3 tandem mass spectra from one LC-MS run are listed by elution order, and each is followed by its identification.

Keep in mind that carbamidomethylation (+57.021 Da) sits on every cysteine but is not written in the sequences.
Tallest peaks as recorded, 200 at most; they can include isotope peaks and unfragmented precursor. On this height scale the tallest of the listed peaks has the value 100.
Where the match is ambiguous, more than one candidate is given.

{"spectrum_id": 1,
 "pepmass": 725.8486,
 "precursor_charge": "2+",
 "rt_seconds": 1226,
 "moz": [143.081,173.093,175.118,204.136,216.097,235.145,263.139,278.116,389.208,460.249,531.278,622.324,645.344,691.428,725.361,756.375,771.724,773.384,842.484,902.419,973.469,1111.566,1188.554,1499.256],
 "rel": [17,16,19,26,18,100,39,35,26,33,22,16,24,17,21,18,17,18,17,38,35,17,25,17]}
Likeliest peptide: VYNTAEQNAANAGK [99%]
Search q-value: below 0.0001
What each peak is: [(143.081, "int(AA)"), (204.136, "y2"), (216.097, "int(NT)"), (235.145, "a2"), (263.139, "b2"), (389.208, "y4"), (460.249, "y5"), (531.278, "y6"), (645.344, "y7"), (756.375, "y8-NH3"), (773.384, "y8"), (902.419, "y9"), (973.469, "y10"), (1188.554, "y12")]

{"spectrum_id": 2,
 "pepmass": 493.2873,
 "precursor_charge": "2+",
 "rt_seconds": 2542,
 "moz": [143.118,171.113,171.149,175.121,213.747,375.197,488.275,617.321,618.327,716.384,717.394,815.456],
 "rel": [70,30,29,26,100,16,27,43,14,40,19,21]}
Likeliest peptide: GIVVELAER [99%]
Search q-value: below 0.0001
What each peak is: [(143.118, "a2"), (171.113, "b2"), (175.121, "y1"), (375.197, "y3"), (488.275, "y4"), (617.321, "y5"), (618.327, "y5 M+1"), (716.384, "y6"), (717.394, "y6 M+1"), (815.456, "y7")]

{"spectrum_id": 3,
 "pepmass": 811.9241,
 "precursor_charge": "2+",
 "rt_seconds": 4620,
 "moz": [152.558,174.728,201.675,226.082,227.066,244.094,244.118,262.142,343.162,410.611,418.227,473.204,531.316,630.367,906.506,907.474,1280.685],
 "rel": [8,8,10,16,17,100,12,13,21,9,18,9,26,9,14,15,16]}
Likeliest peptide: DQVFNLFEVLGVDK [90%]
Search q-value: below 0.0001
What each peak is: [(226.082, "b2-H2O"), (227.066, "b2-NH3"), (244.094, "b2"), (262.142, "y2"), (343.162, "b3"), (418.227, "y4"), (473.204, "b4-NH3"), (531.316, "y5"), (906.506, "y8"), (1280.685, "y11")]

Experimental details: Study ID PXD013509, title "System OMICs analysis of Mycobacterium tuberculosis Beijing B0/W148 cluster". Taxon: Mycobacterium tuberculosis. Cells grown statically in Middlebrook 7H9 with OADC, bead-beating lysis, SDS/DTT, 1D SDS-PAGE, in-gel trypsin digestion (fractionated or total load), C18 cleanup; nano-LC C18 with Q Exactive HF, data-dependent top-25 HCD. Recorded for this sample: material: cells; medium: Middlebrook 7H9 with OADC; extract: whole-cell lysate, in-gel trypsin digest. The protease here was trypsin.